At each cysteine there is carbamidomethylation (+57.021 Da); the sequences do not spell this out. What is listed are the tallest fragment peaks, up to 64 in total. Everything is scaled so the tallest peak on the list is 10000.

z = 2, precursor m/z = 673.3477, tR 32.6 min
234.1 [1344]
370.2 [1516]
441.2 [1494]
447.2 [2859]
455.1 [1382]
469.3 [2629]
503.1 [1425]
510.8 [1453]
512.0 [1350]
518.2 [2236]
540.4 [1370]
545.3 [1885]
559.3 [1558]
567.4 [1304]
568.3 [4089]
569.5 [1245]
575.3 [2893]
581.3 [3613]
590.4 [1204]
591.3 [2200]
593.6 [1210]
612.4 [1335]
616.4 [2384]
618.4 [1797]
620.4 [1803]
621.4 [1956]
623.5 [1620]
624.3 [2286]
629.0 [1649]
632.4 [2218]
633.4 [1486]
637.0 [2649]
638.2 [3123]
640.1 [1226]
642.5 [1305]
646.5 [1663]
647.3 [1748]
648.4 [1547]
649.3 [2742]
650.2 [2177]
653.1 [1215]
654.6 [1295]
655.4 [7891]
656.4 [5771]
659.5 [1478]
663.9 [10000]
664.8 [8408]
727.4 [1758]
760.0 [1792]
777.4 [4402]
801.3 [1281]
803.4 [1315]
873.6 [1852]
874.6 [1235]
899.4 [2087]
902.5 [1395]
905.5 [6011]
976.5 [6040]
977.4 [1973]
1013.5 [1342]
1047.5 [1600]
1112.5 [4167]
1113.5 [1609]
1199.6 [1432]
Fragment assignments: y2+ = 234.1, b4+ = 370.2, b5+ = 441.2, y4+ = 447.2, y5+ = 518.2, y11++ = 581.3, y6+ = 649.3, p-H2O++ = 663.9, y7+ = 777.4, b9+ = 899.4, y8+ = 905.5, y9+ = 976.5, y9+ isotope = 977.4, b10+ = 1013.5, y10+ = 1047.5, b11+ = 1112.5, b11+ isotope = 1113.5, b12+ = 1199.6
Suggested sequence: IANAAQQMANVSK, 99%
Elemental formula: C55H96N18O19S
Share of listed intensity explained: 37%
Bond coverage: 11 of 12
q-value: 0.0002
Order not fixed by the main ion series: I1-A2

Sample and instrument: Protein cleavage by trypsin. Fragmentation by CID. Expect fragment mass errors of up to 0.5 m/z.